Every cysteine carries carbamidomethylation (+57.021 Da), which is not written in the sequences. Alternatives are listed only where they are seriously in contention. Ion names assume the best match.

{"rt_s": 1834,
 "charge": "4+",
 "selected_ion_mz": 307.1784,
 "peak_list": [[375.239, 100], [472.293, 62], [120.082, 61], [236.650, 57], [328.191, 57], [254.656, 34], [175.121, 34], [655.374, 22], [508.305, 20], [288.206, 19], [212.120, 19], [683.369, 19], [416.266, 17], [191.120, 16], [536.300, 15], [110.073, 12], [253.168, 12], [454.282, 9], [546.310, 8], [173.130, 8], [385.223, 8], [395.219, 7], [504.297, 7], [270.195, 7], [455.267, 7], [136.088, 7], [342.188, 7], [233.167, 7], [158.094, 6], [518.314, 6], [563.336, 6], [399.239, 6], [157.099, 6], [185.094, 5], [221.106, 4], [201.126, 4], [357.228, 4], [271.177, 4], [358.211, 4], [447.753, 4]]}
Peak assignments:
175.121,y1+
288.206,y2+
375.239,y3+
472.293,y4+
236.650,y4++
447.753,y7++
504.297,y8++
158.094,y1-NH3+
270.195,y2-H2O+
271.177,y2-NH3+
357.228,y3-H2O+
358.211,y3-NH3+
454.282,y4-H2O+
455.267,y4-NH3+
191.120,a2+
157.099,internal PS-CO
173.130,internal SL-CO
185.094,internal PS
201.126,internal SL
399.239,internal LRE
536.300,internal LREH
546.310,internal FLRE
110.073,imm H
120.082,imm F
Suggested sequence: AFLREHPSLR (0.99)
Mods: none; Calculated mass: 1224.6727 Da; Precursor error: +9.6 ppm; Share of listed intensity explained: 65%; Protein: Surfeit locus protein 2 (SURF2, Q15527); Neutral mass: 1224.684 Da; Order taken from the database: A1-F2, R4-H6

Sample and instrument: Organism of origin: Homo sapiens. Protein digestion was performed with trypsin. Spectra were acquired by HCD fragmentation.